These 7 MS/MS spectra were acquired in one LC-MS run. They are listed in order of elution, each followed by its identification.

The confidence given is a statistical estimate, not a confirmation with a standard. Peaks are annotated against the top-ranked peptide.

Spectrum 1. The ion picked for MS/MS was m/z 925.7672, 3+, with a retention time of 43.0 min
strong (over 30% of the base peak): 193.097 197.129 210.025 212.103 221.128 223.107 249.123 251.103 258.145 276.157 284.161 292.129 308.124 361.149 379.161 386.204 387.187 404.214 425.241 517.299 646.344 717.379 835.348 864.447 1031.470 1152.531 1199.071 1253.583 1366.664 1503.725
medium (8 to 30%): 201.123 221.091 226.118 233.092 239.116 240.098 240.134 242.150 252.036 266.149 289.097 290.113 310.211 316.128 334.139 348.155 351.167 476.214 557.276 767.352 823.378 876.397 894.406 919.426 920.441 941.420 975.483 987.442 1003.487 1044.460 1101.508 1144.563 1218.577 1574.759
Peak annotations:
int(GY-CO) 193.097
int(PV) 197.129
int(GY) 221.091
int(YS-CO) 223.107
int(YS-H2O) 233.092
int(HT) 239.116
int(LQ) 242.150
int(YS) 251.103
y2-H2O+ 258.145
int(SPV-H2O) 266.149
y2+ 276.157
int(SPV) 284.161
int(C(cam)Q) 289.097
int(GYS-H2O) 290.113
b3+ 292.129
int(GYS) 308.124
int(PVI) 310.211
int(YSP) 348.155
a4+ 351.167
b4-H2O+ 361.149
b4+ 379.161
y3-H2O+ 386.204
y3-NH3+ 387.187
y3+ 404.214
int(PVID) 425.241
b5+ 476.214
y4+ 517.299
b6-H2O+ 557.276
y5+ 646.344
y6+ 717.379
y7+ 864.447
y8-NH3+ 975.483
y17++ 1044.460
y9+ 1152.531
y20++ 1199.071
y10+ 1253.583
y11+ 1366.664
y12+ 1503.725
y13+ 1574.759
Call: AGYSPVIDC(cam)HTAHITC(cam)QFAELQEK
Confidence in the match: secure
Precursor error: +0.2 ppm; Precursor neutral mass: 2774.280 Da; Residues the ladder does not order: A1-Y3, V6-I7, D8-T11, C16-Q17, E23-K24

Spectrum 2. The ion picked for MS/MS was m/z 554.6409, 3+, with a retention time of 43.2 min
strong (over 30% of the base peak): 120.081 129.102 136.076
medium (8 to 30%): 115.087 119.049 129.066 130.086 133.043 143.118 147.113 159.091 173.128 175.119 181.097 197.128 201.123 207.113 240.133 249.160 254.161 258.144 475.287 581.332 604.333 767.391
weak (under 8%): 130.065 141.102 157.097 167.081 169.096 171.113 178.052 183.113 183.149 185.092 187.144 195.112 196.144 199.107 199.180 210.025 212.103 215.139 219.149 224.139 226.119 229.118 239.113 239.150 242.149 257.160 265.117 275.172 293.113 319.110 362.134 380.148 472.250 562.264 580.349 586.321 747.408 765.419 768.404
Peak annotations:
y1-H2O+ 129.102
y1-NH3+ 130.086
immonium Y 136.076
y1+ 147.113
b2-H2O+ 224.139
b2+ 242.149
y2-H2O+ 257.160
y2-NH3+ 258.144
y2+ 275.172
int(YES-H2O) 362.134
int(YES) 380.148
y4+ 475.287
b5-H2O+ 580.349
b5-NH3+ 581.332
y5-H2O+ 586.321
y5+ 604.333
b7-NH3+ 765.419
y6+ 767.391
Call: QLKLDPSIYESLQK
Confidence in the match: probable
Precursor error: -1.6 ppm; Precursor neutral mass: 1660.901 Da; Residues the ladder does not order: Q1-L2, K3-I8, S11-L12

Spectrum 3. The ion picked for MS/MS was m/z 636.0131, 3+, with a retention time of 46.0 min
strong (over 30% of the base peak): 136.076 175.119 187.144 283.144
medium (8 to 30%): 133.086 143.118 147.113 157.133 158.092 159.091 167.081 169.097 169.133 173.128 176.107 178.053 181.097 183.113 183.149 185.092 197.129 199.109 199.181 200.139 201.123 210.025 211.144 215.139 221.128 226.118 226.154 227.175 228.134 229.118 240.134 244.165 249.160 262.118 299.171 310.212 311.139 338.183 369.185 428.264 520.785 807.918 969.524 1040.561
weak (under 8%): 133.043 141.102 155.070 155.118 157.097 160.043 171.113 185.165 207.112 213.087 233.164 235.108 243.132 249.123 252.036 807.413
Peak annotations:
immonium Y 136.076
y1+ 147.113
int(APG) 226.118
a2+ 283.144
b2+ 311.139
y9++ 520.785
y8+ 969.524
y9+ 1040.561
Call: FYITIIDAPGHRDFIK
Confidence in the match: probable
Precursor error: +1.4 ppm; Species: Xenopus laevis; Precursor neutral mass: 1905.017 Da; Residues the ladder does not order: F1-Y2, I3-D7, P9-I15

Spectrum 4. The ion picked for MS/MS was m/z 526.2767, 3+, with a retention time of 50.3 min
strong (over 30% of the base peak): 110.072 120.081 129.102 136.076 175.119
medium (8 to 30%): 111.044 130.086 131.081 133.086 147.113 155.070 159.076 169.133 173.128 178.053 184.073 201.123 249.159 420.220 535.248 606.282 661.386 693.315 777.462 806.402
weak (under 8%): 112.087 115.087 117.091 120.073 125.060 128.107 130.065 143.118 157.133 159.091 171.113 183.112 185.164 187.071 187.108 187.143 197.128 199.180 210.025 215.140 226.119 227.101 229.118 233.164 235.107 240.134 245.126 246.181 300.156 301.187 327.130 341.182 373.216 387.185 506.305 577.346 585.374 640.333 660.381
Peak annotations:
immonium R-NH3 112.087
a2+ 173.128
y1+ 175.119
b2-H2O+ 183.112
b2+ 201.123
y2-NH3+ 245.126
int(AID) 300.156
b4-H2O+ 341.182
int(SAID) 387.185
y4+ 420.220
y5+ 535.248
y6+ 606.282
b7-H2O+ 640.333
y7+ 693.315
y8+ 806.402
Call: VTSAIDAILSADSASR
Confidence in the match: probable
Precursor error: -1.4 ppm; Precursor neutral mass: 1575.808 Da; Residues the ladder does not order: V1-T2, S3-I8, S13-S15

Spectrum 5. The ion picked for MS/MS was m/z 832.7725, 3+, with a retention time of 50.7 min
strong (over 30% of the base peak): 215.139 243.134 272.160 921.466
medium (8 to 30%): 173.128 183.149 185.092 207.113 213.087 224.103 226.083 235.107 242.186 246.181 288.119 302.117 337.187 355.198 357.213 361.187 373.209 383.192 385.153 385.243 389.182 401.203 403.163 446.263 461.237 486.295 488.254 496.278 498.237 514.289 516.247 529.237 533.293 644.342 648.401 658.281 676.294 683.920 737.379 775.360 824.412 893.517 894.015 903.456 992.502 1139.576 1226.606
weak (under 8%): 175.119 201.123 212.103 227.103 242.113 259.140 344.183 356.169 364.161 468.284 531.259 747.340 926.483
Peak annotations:
int(IS-CO) 173.128
int(PS) 185.092
int(IS) 201.123
int(SF-CO) 207.113
a2+ 215.139
int(PSG-H2O) 224.103
int(SF) 235.107
int(PSG) 242.113
int(LK) 242.186
b2+ 243.134
y2+ 246.181
int(TGI) 272.160
int(ETG) 288.119
int(PGM(ox)) 302.117
b3+ 344.183
y3-H2O+ 357.213
a4+ 373.209
b4-H2O+ 383.192
int(TGIL) 385.243
int(PSGF) 389.182
b4+ 401.203
int(PGM(ox)T) 403.163
y4+ 446.263
y9++ 461.237
a5+ 486.295
b5-H2O+ 496.278
b5+ 514.289
int(PGM(ox)TI) 516.247
y5+ 533.293
y7+ 737.379
y8+ 824.412
y9-H2O+ 903.456
y9+ 921.466
y10+ 992.502
y11+ 1139.576
y12+ 1226.606
Call: IETGILKPGM(ox)TISFAPSGFSAEVK
Confidence in the match: probable
Precursor error: -1.0 ppm; Precursor neutral mass: 2495.296 Da; Residues the ladder does not order: I1-E2, L6-I12, G18-F19, A21-E22, V23-K24

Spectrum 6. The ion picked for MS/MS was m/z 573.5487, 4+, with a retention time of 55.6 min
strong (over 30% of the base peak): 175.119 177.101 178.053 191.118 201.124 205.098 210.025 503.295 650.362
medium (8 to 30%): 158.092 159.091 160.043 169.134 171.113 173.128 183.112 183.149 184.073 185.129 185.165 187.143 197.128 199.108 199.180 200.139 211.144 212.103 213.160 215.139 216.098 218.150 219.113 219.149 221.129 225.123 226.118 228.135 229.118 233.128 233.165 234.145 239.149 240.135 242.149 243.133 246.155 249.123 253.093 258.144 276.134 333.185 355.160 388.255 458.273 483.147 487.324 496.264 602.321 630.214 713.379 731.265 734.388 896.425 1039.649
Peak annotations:
a2+ 177.101
b2+ 205.098
y2-NH3+ 258.144
b3+ 276.134
y3+ 388.255
y4+ 487.324
y9+ 1039.649
Call: GFAFVTFDDHDPVDKIVLQK
Confidence in the match: probable
Precursor error: +1.0 ppm; Precursor neutral mass: 2290.166 Da; Residues the ladder does not order: G1-F2, F4-D11, P12-I16, L18-K20

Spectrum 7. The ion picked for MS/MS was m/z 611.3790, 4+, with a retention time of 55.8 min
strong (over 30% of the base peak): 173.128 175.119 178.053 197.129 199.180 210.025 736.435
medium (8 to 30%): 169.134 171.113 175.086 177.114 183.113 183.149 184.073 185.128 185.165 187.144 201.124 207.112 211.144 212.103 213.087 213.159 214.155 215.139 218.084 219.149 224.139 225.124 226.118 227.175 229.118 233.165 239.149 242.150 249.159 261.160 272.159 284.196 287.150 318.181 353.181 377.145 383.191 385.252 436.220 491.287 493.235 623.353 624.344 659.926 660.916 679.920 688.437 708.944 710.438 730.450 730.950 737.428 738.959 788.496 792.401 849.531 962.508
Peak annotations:
y1+ 175.119
a2+ 214.155
b2-H2O+ 224.139
b2-NH3+ 225.124
b2+ 242.150
int(TGL) 272.159
int(GLL) 284.196
b3-NH3+ 353.181
b6-H2O+ 623.353
y11++ 659.926
y12-NH3++ 679.920
y12++ 688.437
y13-NH3++ 730.450
y13-NH3++ M+1 730.950
b7-H2O+ 736.435
y13++ 738.959
y14++ 788.496
Call: QLQTGLLLVTGPLAINRIPLRR
Confidence in the match: probable
Precursor error: -3.7 ppm; Species: Xenopus laevis; Precursor neutral mass: 2441.487 Da; Residues the ladder does not order: Q1-L2, Q3-L8, P12-R21

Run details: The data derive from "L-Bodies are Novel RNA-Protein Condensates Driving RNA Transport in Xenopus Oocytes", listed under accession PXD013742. The material is from Xenopus laevis. The study isolates L-bodies, RNA-protein condensates involved in RNA localization in Xenopus oocytes, and characterizes their proteome. Cross-linked stage II oocyte lysate was separated by size-exclusion chromatography, and void-volume fraction pools were immunoprecipitated with antibodies against an hnRNP protein or Staufen, or with control IgG, for LC-MS/MS. Sample conditions: material: oocyte lysate, cross-linked, size-exclusion void-volume fractions; time: stage II oocyte. The digest was prepared with trypsin. Instrument: Q Exactive.